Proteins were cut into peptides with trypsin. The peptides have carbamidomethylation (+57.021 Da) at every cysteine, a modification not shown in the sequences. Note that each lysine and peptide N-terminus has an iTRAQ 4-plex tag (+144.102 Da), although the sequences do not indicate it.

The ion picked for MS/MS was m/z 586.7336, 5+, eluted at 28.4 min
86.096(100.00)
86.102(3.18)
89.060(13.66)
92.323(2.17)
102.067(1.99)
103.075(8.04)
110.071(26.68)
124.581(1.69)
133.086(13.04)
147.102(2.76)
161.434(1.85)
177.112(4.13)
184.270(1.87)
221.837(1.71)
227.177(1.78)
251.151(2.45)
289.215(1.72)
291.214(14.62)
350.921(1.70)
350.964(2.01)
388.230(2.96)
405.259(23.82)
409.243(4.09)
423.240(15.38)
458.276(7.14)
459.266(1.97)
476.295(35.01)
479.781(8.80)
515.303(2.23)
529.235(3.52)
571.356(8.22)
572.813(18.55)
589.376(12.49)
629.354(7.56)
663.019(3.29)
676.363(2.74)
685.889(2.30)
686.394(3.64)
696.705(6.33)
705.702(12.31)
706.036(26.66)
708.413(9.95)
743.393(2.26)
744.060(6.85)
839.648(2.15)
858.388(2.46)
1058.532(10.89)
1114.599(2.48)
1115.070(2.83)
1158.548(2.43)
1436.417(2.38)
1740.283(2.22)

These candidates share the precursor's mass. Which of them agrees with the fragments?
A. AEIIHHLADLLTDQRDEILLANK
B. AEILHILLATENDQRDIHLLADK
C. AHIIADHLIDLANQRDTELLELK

Candidate A, AEIIHHLADLLTDQRDEILLANK. b and y ions matched: 16 for A, 4 for B and 1 for C.

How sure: almost certain, 99%
Assignments: y1 (291.214), y2 (405.259), y3 (476.295), y4 (589.376), b3 (458.276), b4 (571.356), b5 (708.413), b6++ (423.240), b7++ (479.781), b8++ (515.303), b9++ (572.813), b10++ (629.354), b11++ (685.889), b17+++ (705.702), b18++ (1114.599), b18+++ (743.393), y2-NH3 (388.230), y3-NH3 (459.266), IH internal (251.151), QRDE internal (529.235), imm(L/I) (86.096), imm(H) (110.071), b11++ iso1 (686.394), b17+++ iso1 (706.036)